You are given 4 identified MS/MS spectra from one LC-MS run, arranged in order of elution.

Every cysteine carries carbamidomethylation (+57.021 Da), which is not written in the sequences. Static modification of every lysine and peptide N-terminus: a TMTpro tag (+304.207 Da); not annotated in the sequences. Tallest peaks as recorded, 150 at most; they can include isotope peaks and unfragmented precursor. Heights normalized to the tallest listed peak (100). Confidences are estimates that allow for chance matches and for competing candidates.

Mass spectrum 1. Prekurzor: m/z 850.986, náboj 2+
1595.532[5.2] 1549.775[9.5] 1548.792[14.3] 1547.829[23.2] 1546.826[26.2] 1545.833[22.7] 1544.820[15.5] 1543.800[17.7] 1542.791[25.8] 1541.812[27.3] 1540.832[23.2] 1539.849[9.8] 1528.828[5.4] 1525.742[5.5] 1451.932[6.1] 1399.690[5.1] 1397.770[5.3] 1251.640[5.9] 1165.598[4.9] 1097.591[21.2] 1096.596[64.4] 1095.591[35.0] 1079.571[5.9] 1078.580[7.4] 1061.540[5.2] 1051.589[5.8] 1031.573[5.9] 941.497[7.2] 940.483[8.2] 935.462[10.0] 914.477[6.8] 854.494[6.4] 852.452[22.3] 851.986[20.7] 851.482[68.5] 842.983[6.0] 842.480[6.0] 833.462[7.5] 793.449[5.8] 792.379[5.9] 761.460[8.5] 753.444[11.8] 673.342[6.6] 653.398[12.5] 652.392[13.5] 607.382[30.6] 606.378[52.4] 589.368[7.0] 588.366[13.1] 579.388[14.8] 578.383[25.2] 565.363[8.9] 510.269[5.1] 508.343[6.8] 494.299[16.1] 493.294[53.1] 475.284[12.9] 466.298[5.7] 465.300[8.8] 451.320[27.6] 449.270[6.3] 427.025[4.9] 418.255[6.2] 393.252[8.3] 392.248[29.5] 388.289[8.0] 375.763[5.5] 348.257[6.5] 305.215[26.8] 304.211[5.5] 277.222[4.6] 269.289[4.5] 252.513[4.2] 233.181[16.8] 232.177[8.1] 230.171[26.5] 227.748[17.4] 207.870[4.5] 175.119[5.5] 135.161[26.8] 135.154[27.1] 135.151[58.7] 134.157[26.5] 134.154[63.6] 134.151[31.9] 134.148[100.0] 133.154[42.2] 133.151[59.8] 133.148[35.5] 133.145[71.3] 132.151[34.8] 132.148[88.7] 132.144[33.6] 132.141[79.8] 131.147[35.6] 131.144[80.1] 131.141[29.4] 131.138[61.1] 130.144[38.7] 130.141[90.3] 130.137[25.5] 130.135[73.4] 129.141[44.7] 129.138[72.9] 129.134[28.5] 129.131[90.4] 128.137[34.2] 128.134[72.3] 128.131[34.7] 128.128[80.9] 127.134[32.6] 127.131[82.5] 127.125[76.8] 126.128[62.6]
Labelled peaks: 134.148 is tag reporter, 129.131 is tag reporter, 130.141 is tag reporter, 132.148 is tag reporter, 127.131 is tag reporter, 128.128 is tag reporter, 131.144 is tag reporter, 132.141 is tag reporter, 127.125 is tag reporter, 130.135 is tag reporter, 129.138 is tag reporter, 128.134 is tag reporter, 133.145 is tag reporter, 134.154 is tag reporter, 126.128 is tag reporter, 131.138 is tag reporter, 133.151 is tag reporter, 135.151 is tag reporter, 493.294 is b2, 606.378 is b3, 129.141 is tag reporter, 133.154 is tag reporter, 130.144 is tag reporter, 131.147 is tag reporter, 133.148 is tag reporter, 1095.591 is y8, 132.151 is tag reporter, 128.131 is tag reporter, 128.137 is tag reporter, 132.144 is tag reporter, 127.134 is tag reporter, 134.151 is tag reporter, 607.382 is b3 13C, 392.248 is b1, 131.141 is tag reporter, 129.134 is tag reporter, 451.320 is y1, 135.154 is tag reporter, 305.215 is tag ion, 135.161 is tag reporter, 134.157 is tag reporter, 130.137 is tag reporter, 578.383 is a3, 494.299 is b2 13C, 579.388 is a3 13C, 652.392 is y3, 588.366 is b3-H2O, 475.284 is b2-H2O, 753.444 is y4, 565.363 is y2, 465.300 is a2, 393.252 is b1 13C, 1078.580 is y8-NH3, 589.368 is b3-H2O 13C, 854.494 is y5, 842.480 is parent-NH3++, 842.983 is parent-NH3++ 13C, 1031.573 is b8-H2O
Putative IDs: {"STLPGSTTSNK": "almost certain, 99%"}
Modified residues: only the fixed ones; Protein match: Trinucleotide repeat-containing gene 6B protein (TNRC6B, Q9UPQ9); Residues: 229-239

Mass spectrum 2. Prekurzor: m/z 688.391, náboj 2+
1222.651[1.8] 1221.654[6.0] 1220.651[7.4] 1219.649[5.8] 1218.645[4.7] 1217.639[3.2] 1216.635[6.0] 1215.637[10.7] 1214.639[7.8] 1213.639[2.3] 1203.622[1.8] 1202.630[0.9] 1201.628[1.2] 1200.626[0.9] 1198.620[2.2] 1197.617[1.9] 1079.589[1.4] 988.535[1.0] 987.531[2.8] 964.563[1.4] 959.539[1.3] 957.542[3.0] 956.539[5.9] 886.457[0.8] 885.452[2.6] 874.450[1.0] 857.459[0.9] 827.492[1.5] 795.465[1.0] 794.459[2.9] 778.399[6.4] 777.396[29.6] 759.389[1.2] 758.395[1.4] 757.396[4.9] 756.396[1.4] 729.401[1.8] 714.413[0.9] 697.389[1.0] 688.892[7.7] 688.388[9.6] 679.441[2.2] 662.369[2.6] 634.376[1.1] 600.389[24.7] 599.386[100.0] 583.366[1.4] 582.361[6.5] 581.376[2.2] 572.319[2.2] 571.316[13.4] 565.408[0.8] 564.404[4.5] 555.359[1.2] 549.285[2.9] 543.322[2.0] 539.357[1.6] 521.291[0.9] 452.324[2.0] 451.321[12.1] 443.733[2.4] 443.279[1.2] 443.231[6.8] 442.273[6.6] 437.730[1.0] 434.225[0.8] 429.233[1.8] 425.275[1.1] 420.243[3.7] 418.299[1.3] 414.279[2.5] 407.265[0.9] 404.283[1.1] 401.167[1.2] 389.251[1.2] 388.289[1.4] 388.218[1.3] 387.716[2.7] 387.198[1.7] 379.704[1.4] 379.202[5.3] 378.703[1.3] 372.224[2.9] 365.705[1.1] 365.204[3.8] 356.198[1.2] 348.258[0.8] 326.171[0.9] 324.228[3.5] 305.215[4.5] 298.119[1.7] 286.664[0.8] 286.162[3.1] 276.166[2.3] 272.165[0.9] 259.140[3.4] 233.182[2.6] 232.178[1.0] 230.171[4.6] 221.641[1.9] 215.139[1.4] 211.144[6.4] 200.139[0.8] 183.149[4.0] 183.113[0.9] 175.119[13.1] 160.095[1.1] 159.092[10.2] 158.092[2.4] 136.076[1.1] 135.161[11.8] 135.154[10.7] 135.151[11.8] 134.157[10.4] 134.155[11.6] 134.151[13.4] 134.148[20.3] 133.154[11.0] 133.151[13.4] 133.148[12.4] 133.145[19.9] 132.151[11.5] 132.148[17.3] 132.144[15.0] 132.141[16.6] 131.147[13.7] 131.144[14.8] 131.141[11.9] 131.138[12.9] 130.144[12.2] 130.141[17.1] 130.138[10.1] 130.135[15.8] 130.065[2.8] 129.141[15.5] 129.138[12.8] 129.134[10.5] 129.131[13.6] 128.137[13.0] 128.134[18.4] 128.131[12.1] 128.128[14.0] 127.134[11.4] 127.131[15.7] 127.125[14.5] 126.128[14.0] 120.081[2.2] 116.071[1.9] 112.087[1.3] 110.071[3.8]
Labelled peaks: 599.386 is y5, 777.396 is b4, 600.389 is y5 13C, 134.148 is tag reporter, 133.145 is tag reporter, 128.134 is tag reporter, 132.148 is tag reporter, 130.141 is tag reporter, 132.141 is tag reporter, 130.135 is tag reporter, 127.131 is tag reporter, 129.141 is tag reporter, 132.144 is tag reporter, 131.144 is tag reporter, 127.125 is tag reporter, 128.128 is tag reporter, 126.128 is tag reporter, 131.147 is tag reporter, 129.131 is tag reporter, 134.151 is tag reporter, 133.151 is tag reporter, 175.119 is y1, 128.137 is tag reporter, 131.138 is tag reporter, 129.138 is tag reporter, 133.148 is tag reporter, 130.144 is tag reporter, 128.131 is tag reporter, 131.141 is tag reporter, 135.151 is tag reporter, 135.161 is tag reporter, 134.155 is tag reporter, 132.151 is tag reporter, 127.134 is tag reporter, 133.154 is tag reporter, 135.154 is tag reporter, 129.134 is tag reporter, 134.157 is tag reporter, 130.138 is tag reporter, 688.388 is parent++, 688.892 is parent++ 13C, 582.361 is y5-NH3, 211.144 is PL internal, 778.399 is b4 13C, 956.539 is y8, 305.215 is tag ion, 183.149 is PL-CO internal, 420.243 is b1, 324.228 is PLL internal, 259.140 is y2-NH3, 957.542 is y8 13C, 549.285 is b2, 372.224 is y3-NH3, 987.531 is b6, 662.369 is b3, 158.092 is y1-NH3, 276.166 is y2, 581.376 is y5-H2O, 827.492 is y7, 583.366 is y5-NH3 13C, 215.139 is LT internal, 959.539 is a6, 112.087 is R-NH3 immonium, 759.389 is b4-H2O, 389.251 is y3, 634.376 is a3, 425.275 is PLLT internal, 874.450 is b5, 988.535 is b6 13C, 697.389 is y6-NH3, 326.171 is LDP internal, 714.413 is y6, 521.291 is a2
Putative IDs: {"DELDPLLTR": "almost certain, 99%"}
Modified residues: only the fixed ones; Protein match: Pre-mRNA-splicing factor CWC22 homolog (CWC22, Q9HCG8); Residues: 120-128

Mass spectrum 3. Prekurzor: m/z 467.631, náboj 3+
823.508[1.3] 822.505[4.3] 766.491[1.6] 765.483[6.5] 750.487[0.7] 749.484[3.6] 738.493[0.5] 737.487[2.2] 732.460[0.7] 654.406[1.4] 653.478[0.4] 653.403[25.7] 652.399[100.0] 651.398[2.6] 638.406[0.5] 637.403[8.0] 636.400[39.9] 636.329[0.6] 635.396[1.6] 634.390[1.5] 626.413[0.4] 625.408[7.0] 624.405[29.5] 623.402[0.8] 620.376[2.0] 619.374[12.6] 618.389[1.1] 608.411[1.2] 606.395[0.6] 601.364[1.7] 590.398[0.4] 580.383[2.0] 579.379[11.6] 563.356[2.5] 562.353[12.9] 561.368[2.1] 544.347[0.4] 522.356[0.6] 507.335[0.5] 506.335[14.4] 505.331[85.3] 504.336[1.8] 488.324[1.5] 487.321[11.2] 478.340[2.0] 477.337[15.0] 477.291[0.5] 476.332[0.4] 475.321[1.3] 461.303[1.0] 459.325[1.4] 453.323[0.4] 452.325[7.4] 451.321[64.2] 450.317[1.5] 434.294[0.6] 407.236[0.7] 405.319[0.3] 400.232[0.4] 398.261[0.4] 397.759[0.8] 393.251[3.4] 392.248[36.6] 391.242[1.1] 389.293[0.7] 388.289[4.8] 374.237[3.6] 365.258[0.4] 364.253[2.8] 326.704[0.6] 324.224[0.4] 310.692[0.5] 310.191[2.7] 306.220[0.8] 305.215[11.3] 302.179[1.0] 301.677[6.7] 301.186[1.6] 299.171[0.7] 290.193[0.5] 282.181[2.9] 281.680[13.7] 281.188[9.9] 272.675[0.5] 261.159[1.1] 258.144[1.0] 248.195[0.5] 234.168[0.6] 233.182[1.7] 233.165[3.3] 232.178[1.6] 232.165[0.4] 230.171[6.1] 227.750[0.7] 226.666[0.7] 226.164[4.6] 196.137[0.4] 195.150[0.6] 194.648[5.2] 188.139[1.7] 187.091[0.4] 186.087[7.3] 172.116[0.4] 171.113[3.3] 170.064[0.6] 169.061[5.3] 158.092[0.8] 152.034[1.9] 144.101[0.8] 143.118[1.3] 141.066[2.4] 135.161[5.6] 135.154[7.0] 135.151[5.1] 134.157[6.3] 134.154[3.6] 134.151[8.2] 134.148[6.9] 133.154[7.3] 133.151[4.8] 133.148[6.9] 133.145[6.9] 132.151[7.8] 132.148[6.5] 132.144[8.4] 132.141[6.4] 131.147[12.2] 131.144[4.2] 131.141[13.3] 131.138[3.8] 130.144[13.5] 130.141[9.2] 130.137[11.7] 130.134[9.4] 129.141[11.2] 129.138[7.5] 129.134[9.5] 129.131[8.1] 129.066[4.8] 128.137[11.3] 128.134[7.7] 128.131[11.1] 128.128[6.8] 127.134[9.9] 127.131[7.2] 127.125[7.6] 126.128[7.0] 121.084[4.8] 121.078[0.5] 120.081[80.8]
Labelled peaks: 652.399 is b3, 505.331 is b2, 120.081 is F immonium, 451.321 is y1, 636.400 is y3, 392.248 is b1, 624.405 is a3, 653.403 is b3 13C, 477.337 is a2, 506.335 is b2 13C, 281.680 is y2-NH3++, 130.144 is tag reporter, 131.141 is tag reporter, 562.353 is y2-NH3, 619.374 is y3-NH3, 131.147 is tag reporter, 130.137 is tag reporter, 579.379 is y2, 305.215 is tag ion, 128.137 is tag reporter, 487.321 is b2-H2O, 129.141 is tag reporter, 128.131 is tag reporter, 127.134 is tag reporter, 129.134 is tag reporter, 130.134 is tag reporter, 130.141 is tag reporter, 132.144 is tag reporter, 134.151 is tag reporter, 129.131 is tag reporter, 637.403 is y3 13C, 132.151 is tag reporter, 128.134 is tag reporter, 127.125 is tag reporter, 129.138 is tag reporter, 452.325 is y1 13C, 186.087 is GQ internal, 133.154 is tag reporter, 127.131 is tag reporter, 126.128 is tag reporter, 135.154 is tag reporter, 625.408 is a3 13C, 134.148 is tag reporter, 133.145 is tag reporter, 133.148 is tag reporter, 128.128 is tag reporter, 132.148 is tag reporter, 765.483 is b4, 132.141 is tag reporter, 134.157 is tag reporter, 135.161 is tag reporter, 135.151 is tag reporter, 121.084 is F immonium 13C, 133.151 is tag reporter, 226.164 is y1++, 822.505 is b5, 131.144 is tag reporter, 131.138 is tag reporter, 749.484 is y4, 134.154 is tag reporter, 393.251 is b1 13C, 171.113 is LG internal, 233.165 is LF-CO internal, 282.181 is y2-NH3++ 13C, 364.253 is a1, 310.191 is y3-NH3++, 563.356 is y2-NH3 13C, 737.487 is a4, 561.368 is y2-H2O, 580.383 is y2 13C, 478.340 is a2 13C, 620.376 is y3-NH3 13C, 766.491 is b4 13C, 488.324 is b2-H2O 13C, 634.390 is b3-H2O, 654.406 is b3 13C2, 143.118 is LG-CO internal, 823.508 is b5 13C, 261.159 is LF internal, 618.389 is y3-H2O, 306.220 is tag ion 13C, 158.092 is GQ-CO internal, 750.487 is y4 13C, 299.171 is LGQ internal, 226.666 is y1++ 13C, 732.460 is y4-NH3, 434.294 is y1-NH3, 234.168 is LF-CO internal 13C, 507.335 is b2 13C2, 738.493 is a4 13C, 638.406 is y3 13C2, 290.193 is y2++, 310.692 is y3-NH3++ 13C, 626.413 is a3 13C2, 187.091 is GQ internal 13C, 365.258 is a1 13C, 172.116 is LG internal 13C
Putative IDs: {"SLFLGQK": "almost certain, 99%"}
Modified residues: only the fixed ones; Protein match: Core histone macro-H2A.1 (MACROH2A1, O75367); Residues: 190-196

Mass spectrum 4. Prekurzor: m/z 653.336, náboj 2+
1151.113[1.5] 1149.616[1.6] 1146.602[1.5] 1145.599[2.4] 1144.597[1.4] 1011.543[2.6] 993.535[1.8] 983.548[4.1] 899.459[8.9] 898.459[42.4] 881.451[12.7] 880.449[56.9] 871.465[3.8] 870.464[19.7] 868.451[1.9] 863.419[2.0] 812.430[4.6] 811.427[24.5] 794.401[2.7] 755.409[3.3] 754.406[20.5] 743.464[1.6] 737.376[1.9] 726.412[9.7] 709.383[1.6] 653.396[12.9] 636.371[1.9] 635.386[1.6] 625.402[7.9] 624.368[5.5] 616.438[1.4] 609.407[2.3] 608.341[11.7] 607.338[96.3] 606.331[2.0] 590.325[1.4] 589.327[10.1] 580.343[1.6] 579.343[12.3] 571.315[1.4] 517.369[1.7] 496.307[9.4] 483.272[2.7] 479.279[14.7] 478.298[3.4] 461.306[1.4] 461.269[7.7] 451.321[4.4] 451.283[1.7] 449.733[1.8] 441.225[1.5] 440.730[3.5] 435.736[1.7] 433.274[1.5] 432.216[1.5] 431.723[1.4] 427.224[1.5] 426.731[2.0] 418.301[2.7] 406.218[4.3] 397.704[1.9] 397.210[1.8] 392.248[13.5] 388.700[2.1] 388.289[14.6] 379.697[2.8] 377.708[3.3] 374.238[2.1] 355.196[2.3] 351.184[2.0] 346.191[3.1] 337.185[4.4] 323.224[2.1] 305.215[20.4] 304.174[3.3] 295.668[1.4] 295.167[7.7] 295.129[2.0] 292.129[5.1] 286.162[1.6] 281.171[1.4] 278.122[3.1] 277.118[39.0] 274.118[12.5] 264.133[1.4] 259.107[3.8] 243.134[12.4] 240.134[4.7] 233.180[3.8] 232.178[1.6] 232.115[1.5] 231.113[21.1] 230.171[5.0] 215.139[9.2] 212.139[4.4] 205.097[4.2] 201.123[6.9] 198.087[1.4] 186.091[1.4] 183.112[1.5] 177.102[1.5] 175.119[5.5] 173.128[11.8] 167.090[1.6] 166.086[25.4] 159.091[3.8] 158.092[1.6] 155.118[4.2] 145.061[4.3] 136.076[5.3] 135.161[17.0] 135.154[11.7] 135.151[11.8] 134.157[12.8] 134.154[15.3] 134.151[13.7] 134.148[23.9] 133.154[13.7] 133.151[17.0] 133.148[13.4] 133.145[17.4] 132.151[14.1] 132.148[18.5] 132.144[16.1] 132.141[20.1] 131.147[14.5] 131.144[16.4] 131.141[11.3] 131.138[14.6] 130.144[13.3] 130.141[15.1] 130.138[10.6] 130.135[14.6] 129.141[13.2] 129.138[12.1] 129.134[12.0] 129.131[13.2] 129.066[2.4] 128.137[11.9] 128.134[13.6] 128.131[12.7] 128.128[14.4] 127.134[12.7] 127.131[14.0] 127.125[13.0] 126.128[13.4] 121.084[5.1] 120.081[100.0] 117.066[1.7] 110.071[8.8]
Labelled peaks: 120.081 is F immonium, 607.338 is b3, 880.449 is b6-H2O, 898.459 is b6, 277.118 is y2-H2O, 166.086 is y1, 811.427 is b5, 134.148 is tag reporter, 754.406 is b4, 305.215 is tag ion, 132.141 is tag reporter, 870.464 is a6, 132.148 is tag reporter, 133.145 is tag reporter, 135.161 is tag reporter, 133.151 is tag reporter, 131.144 is tag reporter, 132.144 is tag reporter, 134.154 is tag reporter, 130.141 is tag reporter, 479.279 is b2, 131.138 is tag reporter, 130.135 is tag reporter, 131.147 is tag reporter, 128.128 is tag reporter, 132.151 is tag reporter, 127.131 is tag reporter, 133.154 is tag reporter, 134.151 is tag reporter, 128.134 is tag reporter, 392.248 is b1, 126.128 is tag reporter, 133.148 is tag reporter, 130.144 is tag reporter, 129.141 is tag reporter, 129.131 is tag reporter, 127.125 is tag reporter, 134.157 is tag reporter, 881.451 is b6-H2O 13C, 127.134 is tag reporter, 128.131 is tag reporter, 274.118 is FGS-H2O internal, 243.134 is LE internal, 579.343 is a3, 129.138 is tag reporter, 129.134 is tag reporter, 128.137 is tag reporter, 135.151 is tag reporter, 173.128 is SL-CO internal, 608.341 is b3 13C, 135.154 is tag reporter, 131.141 is tag reporter, 130.138 is tag reporter, 589.327 is b3-H2O, 726.412 is a4, 215.139 is LE-CO internal, 899.459 is b6 13C, 461.269 is b2-H2O, 201.123 is SL internal, 121.084 is F immonium 13C, 292.129 is FGS internal, 812.430 is b5 13C, 145.061 is GS internal, 205.097 is FG internal, 983.548 is a7, 871.465 is a6 13C, 755.409 is b4 13C, 278.122 is y2-H2O 13C, 794.401 is b5-NH3, 1011.543 is b7, 295.129 is y2, 737.376 is b4-NH3, 993.535 is b7-H2O, 117.066 is GS-CO internal, 451.283 is a2, 167.090 is y1 13C, 580.343 is a3 13C, 177.102 is FG-CO internal, 183.112 is SL-H2O internal, 590.325 is b3-H2O 13C
Putative IDs: {"SSQFGSLEF": "almost certain, 99%"}
Modified residues: only the fixed ones; Protein match: Anaphase-promoting complex subunit CDC26 (CDC26, Q8NHZ8); Residues: 77-85

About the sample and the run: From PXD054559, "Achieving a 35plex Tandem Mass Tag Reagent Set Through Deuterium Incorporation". The specimen is from Homo sapiens. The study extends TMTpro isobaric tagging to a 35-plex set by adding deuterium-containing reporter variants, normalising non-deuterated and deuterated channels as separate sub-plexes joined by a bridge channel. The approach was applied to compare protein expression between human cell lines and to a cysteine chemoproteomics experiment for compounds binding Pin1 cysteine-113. Sample details: material: cells. Digestion of the proteins employed trypsin. Fragmentation = HCD.